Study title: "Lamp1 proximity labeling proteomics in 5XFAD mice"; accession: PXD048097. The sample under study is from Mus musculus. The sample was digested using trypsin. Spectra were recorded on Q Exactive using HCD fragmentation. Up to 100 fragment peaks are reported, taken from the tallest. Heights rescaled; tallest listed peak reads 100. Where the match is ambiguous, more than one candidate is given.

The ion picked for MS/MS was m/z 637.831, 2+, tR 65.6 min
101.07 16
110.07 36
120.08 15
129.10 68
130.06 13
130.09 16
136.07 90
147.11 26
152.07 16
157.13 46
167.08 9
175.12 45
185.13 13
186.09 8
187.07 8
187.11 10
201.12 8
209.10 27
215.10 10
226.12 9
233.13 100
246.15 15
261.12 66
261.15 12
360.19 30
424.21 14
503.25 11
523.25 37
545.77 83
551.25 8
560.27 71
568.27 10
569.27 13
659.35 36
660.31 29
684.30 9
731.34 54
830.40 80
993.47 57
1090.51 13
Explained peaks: 147.11 (y1), 261.15 (y2), 523.25 (y4), 660.31 (y5), 731.34 (y6), 830.40 (y7), 993.47 (y8), 1090.51 (y9), 545.77 (y9^2+), 185.13 (b2), 129.10 (y1-18), 130.09 (y1-17), 157.13 (a2), 209.10 (int AH), 233.13 (int PY-28), 261.12 (int PY), 360.19 (int PYV), 110.07 (immonium H), 120.08 (immonium F), 136.07 (immonium Y)
Peptide call: IAPYVAHN(+0.98)FNK (fair); else IAPYVAHNFN(+0.98)K (speculative)
The peaks do not settle the modification site.
Precursor neutral mass: 1273.647 Da